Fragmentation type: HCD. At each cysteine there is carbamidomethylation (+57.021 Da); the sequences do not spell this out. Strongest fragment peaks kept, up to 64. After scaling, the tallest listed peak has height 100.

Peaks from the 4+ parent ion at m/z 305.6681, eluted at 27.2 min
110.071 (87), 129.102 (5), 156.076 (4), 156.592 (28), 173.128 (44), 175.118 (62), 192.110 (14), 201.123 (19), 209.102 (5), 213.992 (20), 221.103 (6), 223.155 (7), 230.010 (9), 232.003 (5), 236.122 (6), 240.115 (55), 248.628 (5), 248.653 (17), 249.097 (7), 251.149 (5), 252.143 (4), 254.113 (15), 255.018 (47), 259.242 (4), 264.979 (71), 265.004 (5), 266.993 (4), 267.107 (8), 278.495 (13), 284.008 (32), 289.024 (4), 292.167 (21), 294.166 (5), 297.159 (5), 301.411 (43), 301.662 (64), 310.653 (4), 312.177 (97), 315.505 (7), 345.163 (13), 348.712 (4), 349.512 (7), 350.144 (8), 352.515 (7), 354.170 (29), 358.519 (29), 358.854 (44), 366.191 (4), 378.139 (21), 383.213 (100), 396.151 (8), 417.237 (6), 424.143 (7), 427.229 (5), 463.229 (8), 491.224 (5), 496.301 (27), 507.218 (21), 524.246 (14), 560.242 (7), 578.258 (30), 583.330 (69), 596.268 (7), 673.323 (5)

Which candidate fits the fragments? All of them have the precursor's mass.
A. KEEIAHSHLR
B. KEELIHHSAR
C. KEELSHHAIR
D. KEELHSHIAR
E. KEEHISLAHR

KEEHISLAHR, labeled E. b and y ions that find a matching peak: 3 for A, 3 for B, 5 for C, 7 for D and 13 for E.

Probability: 99%
Ions assigned: y3 at 383.21, y2 at 312.18, imm H at 110.07, y5 at 583.33, y1 at 175.12, int(IS-CO) at 173.13, precursor-NH3++++ at 301.41, b6-NH3++ at 354.17, y2++ at 156.59, y4 at 496.30, b4-NH3 at 507.22, int(EEH-H2O) at 378.14, y5++ at 292.17, int(IS) at 201.12, y4++ at 248.65, b4-NH3++ at 254.11, b4 at 524.25, y3++ at 192.11, y7+++ at 278.50, int(EEH) at 396.15, int(EH) at 267.11, int(HI-CO) at 223.16, int(EH-H2O) at 249.10, y7++ at 417.24, int(AH) at 209.10, y2-H2O at 294.17, int(HI) at 251.15, y6++ at 348.71, y3-NH3 at 366.19, b5-NH3++ at 310.65